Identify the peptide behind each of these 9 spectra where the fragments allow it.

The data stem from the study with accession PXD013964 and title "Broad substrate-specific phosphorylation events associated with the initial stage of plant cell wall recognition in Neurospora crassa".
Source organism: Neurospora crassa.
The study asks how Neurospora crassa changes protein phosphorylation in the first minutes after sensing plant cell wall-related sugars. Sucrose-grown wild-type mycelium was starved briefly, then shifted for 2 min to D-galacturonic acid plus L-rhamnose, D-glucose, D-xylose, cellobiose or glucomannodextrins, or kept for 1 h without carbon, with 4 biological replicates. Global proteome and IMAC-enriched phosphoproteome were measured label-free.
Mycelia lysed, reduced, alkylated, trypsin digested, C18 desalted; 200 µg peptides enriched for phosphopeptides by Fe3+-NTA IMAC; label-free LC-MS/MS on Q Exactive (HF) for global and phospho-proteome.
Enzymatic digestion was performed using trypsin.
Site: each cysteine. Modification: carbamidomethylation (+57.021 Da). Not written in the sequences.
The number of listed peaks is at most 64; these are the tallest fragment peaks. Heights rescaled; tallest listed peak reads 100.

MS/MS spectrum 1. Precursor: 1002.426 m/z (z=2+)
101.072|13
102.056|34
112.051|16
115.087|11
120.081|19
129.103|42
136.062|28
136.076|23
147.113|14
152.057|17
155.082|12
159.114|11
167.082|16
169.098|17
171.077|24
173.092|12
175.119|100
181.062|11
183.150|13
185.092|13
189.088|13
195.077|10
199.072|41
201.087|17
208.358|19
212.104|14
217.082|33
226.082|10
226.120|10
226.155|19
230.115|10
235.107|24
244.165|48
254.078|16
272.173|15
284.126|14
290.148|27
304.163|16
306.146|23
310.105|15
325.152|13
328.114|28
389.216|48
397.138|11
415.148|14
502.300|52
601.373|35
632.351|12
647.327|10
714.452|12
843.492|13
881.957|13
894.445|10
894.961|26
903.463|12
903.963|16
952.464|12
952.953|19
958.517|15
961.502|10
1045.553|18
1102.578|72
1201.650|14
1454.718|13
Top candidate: ESESSS(ph)DVGSDEIVIVDR as its M+1 isotope
Reliability: 40%
Close rivals: ESESS(ph)SDVGSDEIVIVDR as its M+1 isotope 35%; ESES(ph)SSDVGSDEIVIVDR as its M+1 isotope 20%
Positional isomers that this scan does not fully resolve.
From protein: BAG domain-containing protein (NCU01220, Q1K829)
Protein's organism: Neurospora crassa
Assignments (best match):
m/z 175.12: y1
m/z 290.15: y2
m/z 389.22: y3
m/z 502.30: y4
m/z 601.37: y5
m/z 714.45: y6
m/z 843.49: y7
m/z 958.52: y8
m/z 1045.55: y9
m/z 1102.58: y10
m/z 1201.65: y11
m/z 217.08: b2
m/z 199.07: b2-18
m/z 328.11: b3-18
m/z 415.15: b4-18
m/z 102.06: a1
m/z 189.09: a2
m/z 952.95: precursor-98^2

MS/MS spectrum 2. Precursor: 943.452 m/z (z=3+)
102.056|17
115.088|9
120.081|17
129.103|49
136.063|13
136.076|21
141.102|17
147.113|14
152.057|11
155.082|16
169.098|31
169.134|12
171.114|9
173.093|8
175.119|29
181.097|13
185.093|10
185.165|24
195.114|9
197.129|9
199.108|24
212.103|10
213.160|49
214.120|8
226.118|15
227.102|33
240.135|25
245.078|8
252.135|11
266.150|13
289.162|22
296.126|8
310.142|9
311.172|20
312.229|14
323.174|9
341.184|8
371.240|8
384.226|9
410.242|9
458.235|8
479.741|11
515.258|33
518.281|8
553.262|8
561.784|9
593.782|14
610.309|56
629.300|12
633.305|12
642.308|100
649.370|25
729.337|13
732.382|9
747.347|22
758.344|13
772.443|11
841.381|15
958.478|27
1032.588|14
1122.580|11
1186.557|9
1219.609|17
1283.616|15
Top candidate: VLVANS(ph)GPVNVSTPEPPALM(ox)ENPENR as its M+1 isotope
Reliability: 45%
Close rivals: VLVANSGPVNVST(ph)PEPPALM(ox)ENPENR as its M+1 isotope 35%; VLVANSGPVNVS(ph)TPEPPALM(ox)ENPENR as its M+1 isotope 10%
Positional isomers that this scan does not fully resolve.
From protein: Amidophosphoribosyltransferase (ad-7, F5HFP2)
Protein's organism: Neurospora crassa
Assignments (best match):
m/z 175.12: y1
m/z 289.16: y2
m/z 515.26: y4
m/z 629.30: y5
m/z 758.34: y6
m/z 1186.56: y10
m/z 593.78: y10^2
m/z 1283.62: y11
m/z 642.31: y11^2
m/z 213.16: b2
m/z 312.23: b3
m/z 841.38: y7-64
m/z 561.78: y10-64^2
m/z 1219.61: y11-64
m/z 610.31: y11-64^2
m/z 633.31: y11-18^2
m/z 1032.59: b11-98
m/z 185.17: a2
m/z 266.15: internal PPA
m/z 311.17: internal PVN
m/z 410.24: internal PVNV
m/z 102.06: immonium E

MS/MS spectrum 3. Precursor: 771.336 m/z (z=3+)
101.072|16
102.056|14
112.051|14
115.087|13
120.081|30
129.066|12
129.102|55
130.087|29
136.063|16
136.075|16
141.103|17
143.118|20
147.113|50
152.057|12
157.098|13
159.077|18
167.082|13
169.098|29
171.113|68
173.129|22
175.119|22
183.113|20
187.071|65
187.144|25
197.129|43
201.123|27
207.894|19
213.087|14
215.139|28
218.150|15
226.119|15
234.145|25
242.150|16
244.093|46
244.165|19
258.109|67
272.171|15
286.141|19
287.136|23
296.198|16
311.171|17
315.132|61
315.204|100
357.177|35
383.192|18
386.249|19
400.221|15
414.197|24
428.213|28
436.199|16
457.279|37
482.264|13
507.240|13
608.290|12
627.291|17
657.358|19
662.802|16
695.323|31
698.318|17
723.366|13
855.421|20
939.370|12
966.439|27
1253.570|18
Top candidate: LTVT(ph)LDS(ph)PATSVGDVSTASDSK as its M+1 isotope
Reliability: 30%
Close rivals: LTVTLDS(ph)PATS(ph)VGDVSTASDSK as its M+1 isotope 25%; LTVTLDS(ph)PAT(ph)SVGDVSTASDSK as its M+1 isotope 10%; LT(ph)VTLDS(ph)PATSVGDVSTASDSK as its M+1 isotope 10%; anything else 25%
Positional isomers that this scan does not fully resolve.
Assignments (best match):
m/z 147.11: y1
m/z 234.15: y2
m/z 436.20: y4
m/z 507.24: y5
m/z 608.29: y6
m/z 695.32: y7
m/z 966.44: y10
m/z 1253.57: y13
m/z 627.29: y13^2
m/z 215.14: b2
m/z 129.10: y1-18
m/z 130.09: y1-17
m/z 197.13: b2-18
m/z 296.20: b3-18
m/z 187.14: a2
m/z 357.18: internal PATS

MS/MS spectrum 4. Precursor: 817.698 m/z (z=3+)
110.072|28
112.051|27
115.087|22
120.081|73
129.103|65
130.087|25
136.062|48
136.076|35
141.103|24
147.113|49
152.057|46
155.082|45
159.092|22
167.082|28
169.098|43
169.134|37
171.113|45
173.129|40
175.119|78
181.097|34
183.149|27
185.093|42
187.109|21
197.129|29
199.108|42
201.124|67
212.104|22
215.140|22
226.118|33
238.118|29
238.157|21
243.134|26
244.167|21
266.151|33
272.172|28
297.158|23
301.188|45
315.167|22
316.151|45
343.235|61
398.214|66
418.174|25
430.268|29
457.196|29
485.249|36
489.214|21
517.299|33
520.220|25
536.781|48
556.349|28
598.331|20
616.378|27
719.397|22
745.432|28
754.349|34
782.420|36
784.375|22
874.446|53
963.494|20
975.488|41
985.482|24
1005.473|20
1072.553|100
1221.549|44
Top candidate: AGS(ph)GYAS(ph)PVTVDIPTEEVSSPVK as its M+1 isotope
Reliability: 65%
Close rivals: AGS(ph)GYASPVT(ph)VDIPTEEVSSPVK as its M+1 isotope 15%; AGSGYAS(ph)PVT(ph)VDIPTEEVSSPVK as its M+1 isotope 10%
Positional isomers that this scan does not fully resolve.
From protein: Involucrin repeat protein (NCU02793, V5IRA6)
Protein's organism: Neurospora crassa
Assignments (best match):
m/z 147.11: y1
m/z 343.24: y3
m/z 430.27: y4
m/z 517.30: y5
m/z 874.45: y8
m/z 1072.55: y10
m/z 536.78: y10^2
m/z 129.10: y1-18
m/z 130.09: y1-17
m/z 418.17: b5-98
m/z 489.21: b6-98
m/z 316.15: internal TVD
m/z 457.20: internal PTEE
m/z 136.08: immonium Y

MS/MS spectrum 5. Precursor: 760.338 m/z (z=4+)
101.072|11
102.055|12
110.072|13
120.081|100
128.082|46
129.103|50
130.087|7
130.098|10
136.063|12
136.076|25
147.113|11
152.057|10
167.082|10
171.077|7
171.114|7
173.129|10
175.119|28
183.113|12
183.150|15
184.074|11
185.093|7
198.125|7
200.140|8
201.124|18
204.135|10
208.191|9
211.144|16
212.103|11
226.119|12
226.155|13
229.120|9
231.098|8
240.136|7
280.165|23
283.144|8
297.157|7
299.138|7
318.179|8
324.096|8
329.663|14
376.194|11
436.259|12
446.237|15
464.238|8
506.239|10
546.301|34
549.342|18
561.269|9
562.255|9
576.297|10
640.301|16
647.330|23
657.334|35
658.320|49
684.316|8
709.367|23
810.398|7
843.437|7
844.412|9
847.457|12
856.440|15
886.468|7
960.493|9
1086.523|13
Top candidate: ERAES(ph)ESKPSGDQDQGAVTEFYGLSNR as its M+1 isotope
Reliability: 40%
Close rivals: ERAESES(ph)KPSGDQDQGAVTEFYGLSNR as its M+1 isotope 30%; ERAESESKPS(ph)GDQDQGAVTEFYGLSNR as its M+1 isotope 20%
Positional isomers that this scan does not fully resolve.
From protein: Homeobox domain-containing protein (NCU03070, V5IPF0)
Protein's organism: Neurospora crassa
Assignments (best match):
m/z 175.12: y1
m/z 376.19: y3
m/z 546.30: y5
m/z 709.37: y6
m/z 856.44: y7
m/z 1086.52: y9
m/z 657.33: y12^2
m/z 102.06: a1
m/z 101.07: immonium Q
m/z 120.08: immonium F
m/z 136.08: immonium Y

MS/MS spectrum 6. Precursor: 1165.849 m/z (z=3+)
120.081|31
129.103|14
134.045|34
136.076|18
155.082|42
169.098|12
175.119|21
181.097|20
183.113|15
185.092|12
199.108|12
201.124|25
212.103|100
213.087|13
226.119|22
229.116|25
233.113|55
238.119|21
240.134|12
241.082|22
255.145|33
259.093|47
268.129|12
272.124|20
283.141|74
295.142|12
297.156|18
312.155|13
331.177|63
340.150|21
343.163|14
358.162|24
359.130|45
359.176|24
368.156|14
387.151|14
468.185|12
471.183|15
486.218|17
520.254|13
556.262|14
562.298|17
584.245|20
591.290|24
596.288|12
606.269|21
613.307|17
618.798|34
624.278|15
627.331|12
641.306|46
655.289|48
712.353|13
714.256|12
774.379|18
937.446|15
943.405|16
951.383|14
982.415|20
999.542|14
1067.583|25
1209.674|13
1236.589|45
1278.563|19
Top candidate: GMPGGRGSSRDAASPNDQGPTGPPTGPNGSHQQS(ph)R
Reliability: 30%
Close rivals: anything else 70%
Assignments:
m/z 175.12: y1
m/z 368.16: y5^2
m/z 556.26: b6

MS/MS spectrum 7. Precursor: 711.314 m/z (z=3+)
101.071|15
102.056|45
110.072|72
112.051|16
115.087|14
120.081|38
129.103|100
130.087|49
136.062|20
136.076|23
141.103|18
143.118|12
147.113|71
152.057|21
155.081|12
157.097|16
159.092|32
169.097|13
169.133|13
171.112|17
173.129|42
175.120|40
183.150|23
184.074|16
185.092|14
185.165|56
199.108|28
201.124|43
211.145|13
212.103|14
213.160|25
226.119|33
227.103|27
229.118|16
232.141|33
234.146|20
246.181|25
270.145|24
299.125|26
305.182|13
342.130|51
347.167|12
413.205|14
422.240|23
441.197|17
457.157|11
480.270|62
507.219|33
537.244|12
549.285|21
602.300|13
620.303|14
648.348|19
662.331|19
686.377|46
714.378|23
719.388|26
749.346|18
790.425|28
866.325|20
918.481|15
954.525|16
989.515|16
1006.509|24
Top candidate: SISSLAPTIS(ph)EVGTMDDDGR as its M+1 isotope
Reliability: 25%
Close rivals: SISSLAPT(ph)ISEVGTMDDDGR as its M+1 isotope 10%; SIS(ph)SLAPTISEVGTMDDDGR as its M+1 isotope 5%; anything else 60%
Positional isomers that this scan does not fully resolve.
Assignments (best match):
m/z 175.12: y1
m/z 232.14: y2
m/z 347.17: y3
m/z 866.33: y8
m/z 201.12: b2
m/z 270.15: b3-18
m/z 173.13: a2
m/z 102.06: immonium E

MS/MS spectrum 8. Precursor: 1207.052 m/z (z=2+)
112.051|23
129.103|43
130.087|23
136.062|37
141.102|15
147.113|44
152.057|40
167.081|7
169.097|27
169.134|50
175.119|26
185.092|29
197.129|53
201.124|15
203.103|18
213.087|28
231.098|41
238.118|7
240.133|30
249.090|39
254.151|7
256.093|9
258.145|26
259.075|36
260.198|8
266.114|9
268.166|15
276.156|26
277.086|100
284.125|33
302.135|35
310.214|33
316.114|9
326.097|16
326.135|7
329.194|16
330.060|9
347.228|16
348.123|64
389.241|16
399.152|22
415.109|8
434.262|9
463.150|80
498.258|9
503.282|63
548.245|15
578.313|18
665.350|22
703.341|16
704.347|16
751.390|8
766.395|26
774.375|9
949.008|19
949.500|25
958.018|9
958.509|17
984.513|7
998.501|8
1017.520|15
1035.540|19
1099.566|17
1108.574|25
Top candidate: TEAPVLSASQS(ph)KSS(ph)LTSGSSSIK as its M+1 isotope
Reliability: 30%
Close rivals: TEAPVLSASQS(ph)KS(ph)SLTSGSSSIK as its M+1 isotope 25%; TEAPVLSAS(ph)QSKS(ph)SLTSGSSSIK as its M+1 isotope 10%; TEAPVLS(ph)ASQSKS(ph)SLTSGSSSIK as its M+1 isotope 5%; anything else 30%
Positional isomers that this scan does not fully resolve.
Assignments (best match):
m/z 147.11: y1
m/z 260.20: y2
m/z 347.23: y3
m/z 434.26: y4
m/z 578.31: y6
m/z 665.35: y7
m/z 766.40: y8
m/z 231.10: b2
m/z 302.14: b3
m/z 498.26: b5
m/z 984.51: b10
m/z 129.10: y1-18
m/z 130.09: y1-17
m/z 503.28: y5-18
m/z 1035.54: y11-98
m/z 213.09: b2-18
m/z 284.13: b3-18
m/z 751.39: b8-18
m/z 203.10: a2
m/z 268.17: internal APV
m/z 310.21: internal PVL

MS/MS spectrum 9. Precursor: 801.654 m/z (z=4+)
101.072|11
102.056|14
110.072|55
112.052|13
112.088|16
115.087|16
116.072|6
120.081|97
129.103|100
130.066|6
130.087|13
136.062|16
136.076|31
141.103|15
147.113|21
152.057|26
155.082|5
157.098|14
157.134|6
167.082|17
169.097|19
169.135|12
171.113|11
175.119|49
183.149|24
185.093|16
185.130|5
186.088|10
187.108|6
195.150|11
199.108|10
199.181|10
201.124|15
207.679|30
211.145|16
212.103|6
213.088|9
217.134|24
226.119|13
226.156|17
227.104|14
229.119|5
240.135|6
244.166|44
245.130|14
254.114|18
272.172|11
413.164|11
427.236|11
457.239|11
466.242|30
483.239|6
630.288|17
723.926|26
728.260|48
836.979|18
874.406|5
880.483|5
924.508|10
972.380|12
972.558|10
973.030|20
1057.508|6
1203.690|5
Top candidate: RAS(ph)MMAPFLSSPSSPEPAPVRPLTENKPK as its M+1 isotope
Reliability: 90%
Share of listed intensity explained: 40%
From protein: Uncharacterized protein (NCU00654, Q7SHZ8)
Protein's organism: Neurospora crassa
Assignments:
m/z 147.11: y1
m/z 244.17: y2
m/z 723.93: y13^2
m/z 836.98: y15^2
m/z 880.48: y16^2
m/z 728.26: b6
m/z 413.16: b7^2
m/z 972.38: b8
m/z 129.10: y1-18
m/z 130.09: y1-17
m/z 226.16: y2-18
m/z 630.29: b6-98
m/z 874.41: b8-98
m/z 102.06: immonium E
m/z 112.09: immonium R-17
m/z 120.08: immonium F